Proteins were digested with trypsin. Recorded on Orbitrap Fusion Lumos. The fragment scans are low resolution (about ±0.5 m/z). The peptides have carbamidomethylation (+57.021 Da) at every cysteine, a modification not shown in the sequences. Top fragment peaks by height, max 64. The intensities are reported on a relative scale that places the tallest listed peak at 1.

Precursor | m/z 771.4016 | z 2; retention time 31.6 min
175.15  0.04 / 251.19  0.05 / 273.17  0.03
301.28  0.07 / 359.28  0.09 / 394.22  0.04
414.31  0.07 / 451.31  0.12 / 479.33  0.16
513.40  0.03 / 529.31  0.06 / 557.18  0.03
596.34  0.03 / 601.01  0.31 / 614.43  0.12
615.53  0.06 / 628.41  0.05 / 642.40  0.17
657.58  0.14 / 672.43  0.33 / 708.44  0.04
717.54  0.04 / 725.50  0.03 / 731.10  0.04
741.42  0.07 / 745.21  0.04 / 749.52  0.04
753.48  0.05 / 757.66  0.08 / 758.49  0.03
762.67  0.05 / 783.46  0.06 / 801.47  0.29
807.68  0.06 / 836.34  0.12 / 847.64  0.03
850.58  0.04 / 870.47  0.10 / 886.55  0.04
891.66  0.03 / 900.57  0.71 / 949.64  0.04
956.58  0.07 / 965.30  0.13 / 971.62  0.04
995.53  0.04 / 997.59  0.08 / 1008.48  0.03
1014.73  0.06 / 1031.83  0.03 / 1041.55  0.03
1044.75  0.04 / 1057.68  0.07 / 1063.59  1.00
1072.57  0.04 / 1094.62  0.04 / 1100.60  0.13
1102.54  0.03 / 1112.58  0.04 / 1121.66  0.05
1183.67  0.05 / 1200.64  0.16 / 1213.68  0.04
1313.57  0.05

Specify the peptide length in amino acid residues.
Residues: 13.

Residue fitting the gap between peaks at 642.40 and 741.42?
It works out to 99.02, which fits valine (V) (residue mass 99.07).

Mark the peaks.
175.15 y1 +R; 359.28 y3 +AL; 672.43 y6 +PTD; 801.47 y7 +E; 900.57 y8 +V; 1063.59 y9 +Y; 1200.64 y10 +H; 601.01 y10^2; 657.58 y11^2 +I; 479.33 b4; 642.40 b5 +Y; 741.42 b6 +V; 870.47 b7 +E; 783.46 y7-H2O; 949.64 b8-H2O; 451.31 a4; 614.43 a5

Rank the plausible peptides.
IDIHYVEPTDALR - 99%

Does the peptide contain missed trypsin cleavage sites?
There are none.

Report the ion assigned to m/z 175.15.
For m/z 175.15, the assignment is y1: the last residue (R), charge 1+.